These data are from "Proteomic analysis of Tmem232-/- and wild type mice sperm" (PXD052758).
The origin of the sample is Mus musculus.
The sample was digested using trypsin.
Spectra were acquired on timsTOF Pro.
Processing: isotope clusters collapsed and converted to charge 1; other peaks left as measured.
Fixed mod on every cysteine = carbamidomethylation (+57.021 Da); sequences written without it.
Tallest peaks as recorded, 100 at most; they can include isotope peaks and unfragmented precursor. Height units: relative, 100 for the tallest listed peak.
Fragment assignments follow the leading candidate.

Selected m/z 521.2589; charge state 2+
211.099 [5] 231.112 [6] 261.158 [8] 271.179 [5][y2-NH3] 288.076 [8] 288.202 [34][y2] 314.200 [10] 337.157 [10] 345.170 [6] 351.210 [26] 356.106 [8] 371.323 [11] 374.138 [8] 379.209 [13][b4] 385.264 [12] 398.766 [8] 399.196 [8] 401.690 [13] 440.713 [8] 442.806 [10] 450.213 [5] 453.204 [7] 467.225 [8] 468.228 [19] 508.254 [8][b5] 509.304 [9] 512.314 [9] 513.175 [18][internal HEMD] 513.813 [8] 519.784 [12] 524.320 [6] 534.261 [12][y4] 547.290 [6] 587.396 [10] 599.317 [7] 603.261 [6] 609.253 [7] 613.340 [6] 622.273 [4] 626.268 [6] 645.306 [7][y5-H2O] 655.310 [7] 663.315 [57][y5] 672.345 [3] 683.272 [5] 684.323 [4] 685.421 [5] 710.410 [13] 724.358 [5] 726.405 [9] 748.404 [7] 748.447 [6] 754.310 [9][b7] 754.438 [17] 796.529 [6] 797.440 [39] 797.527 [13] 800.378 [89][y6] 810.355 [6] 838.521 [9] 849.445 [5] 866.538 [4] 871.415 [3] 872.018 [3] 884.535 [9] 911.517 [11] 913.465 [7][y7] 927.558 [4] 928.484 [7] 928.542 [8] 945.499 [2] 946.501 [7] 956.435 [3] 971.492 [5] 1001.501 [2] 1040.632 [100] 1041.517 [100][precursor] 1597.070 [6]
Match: AGLHEMDIR
ID confidence: high
Mods: none | Calculated mass: 1040.5073 Da | Mass error: -3.9 ppm | Matched intensity: 36% | Bond coverage: 5 of 8 | Observed mass: 1040.503 Da | Peptide ends: one end was not made by the enzyme | Order taken from the database: A1-G2, M6-D7, I8-R9